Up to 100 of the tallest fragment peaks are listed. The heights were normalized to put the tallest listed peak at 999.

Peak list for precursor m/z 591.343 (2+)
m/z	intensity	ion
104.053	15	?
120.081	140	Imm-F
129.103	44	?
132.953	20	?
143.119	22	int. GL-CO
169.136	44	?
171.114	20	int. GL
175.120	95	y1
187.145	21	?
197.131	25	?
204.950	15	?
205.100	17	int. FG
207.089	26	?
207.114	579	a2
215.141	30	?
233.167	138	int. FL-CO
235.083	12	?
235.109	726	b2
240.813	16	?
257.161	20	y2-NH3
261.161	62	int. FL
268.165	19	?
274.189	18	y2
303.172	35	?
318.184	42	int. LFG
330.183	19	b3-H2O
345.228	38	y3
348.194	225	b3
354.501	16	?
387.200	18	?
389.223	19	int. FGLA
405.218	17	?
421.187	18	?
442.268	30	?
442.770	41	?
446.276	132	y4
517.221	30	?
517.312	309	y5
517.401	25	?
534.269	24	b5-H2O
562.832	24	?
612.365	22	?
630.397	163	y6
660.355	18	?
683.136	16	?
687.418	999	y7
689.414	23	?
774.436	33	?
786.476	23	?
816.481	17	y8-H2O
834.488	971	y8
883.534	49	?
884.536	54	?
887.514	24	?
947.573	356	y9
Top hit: SFLFGLATAVR
Probability correct: 0.99
PTMs: none; Formula: C56H88N14O14; Monoisotopic mass: 1180.6604 Da; Intensity explained: 87%; Cleavages seen: 9 of 10; Protein match: Uncharacterized protein (C3Y92_08905, A0A4P6HJQ1); Protein positions: 61-71; Observed mass: 1180.671 Da; Residues whose order the peaks leave open: S1-F2

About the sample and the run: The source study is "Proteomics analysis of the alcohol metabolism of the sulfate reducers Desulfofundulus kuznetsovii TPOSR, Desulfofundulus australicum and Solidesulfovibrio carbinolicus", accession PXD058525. The sample: material: cells; genotype: wild type; treatment: electron donor: ethanol; dose: 20 mM; medium: sulfate basal medium with cobalt and vitamin B12; time: mid-exponential phase. Protein digestion was performed with trypsin. Acquisition details: instrument Orbitrap Exploris 480, fragmentation HCD.